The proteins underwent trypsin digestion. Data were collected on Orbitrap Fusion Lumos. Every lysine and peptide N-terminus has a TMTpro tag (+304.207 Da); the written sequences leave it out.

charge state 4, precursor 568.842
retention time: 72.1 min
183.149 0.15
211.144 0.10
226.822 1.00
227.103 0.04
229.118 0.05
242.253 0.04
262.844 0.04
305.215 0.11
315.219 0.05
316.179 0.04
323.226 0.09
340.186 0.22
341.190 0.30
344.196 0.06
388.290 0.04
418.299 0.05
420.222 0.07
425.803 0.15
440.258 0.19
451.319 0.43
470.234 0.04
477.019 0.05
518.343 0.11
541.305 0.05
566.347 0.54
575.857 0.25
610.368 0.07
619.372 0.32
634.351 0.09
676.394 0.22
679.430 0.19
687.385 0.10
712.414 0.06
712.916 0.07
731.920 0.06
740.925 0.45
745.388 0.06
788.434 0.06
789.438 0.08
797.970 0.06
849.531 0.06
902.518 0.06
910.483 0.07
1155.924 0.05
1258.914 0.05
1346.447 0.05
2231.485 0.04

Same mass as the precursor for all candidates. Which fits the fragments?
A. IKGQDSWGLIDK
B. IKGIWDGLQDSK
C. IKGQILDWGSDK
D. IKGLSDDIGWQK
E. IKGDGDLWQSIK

A

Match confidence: 99%
Marked peaks: y1 (451.32), y2 (566.35), y3 (679.43), y5 (849.53), b1 (418.30), b2++ (425.80), b4++ (518.34), b5++ (575.86), b6++ (619.37), b7++ (712.41), b8++ (740.93), b6-H2O++ (610.37), b8-H2O++ (731.92), b11-H2O++ (902.52), internal ID (229.12), intact tag (305.22), b7++ iso1 (712.92)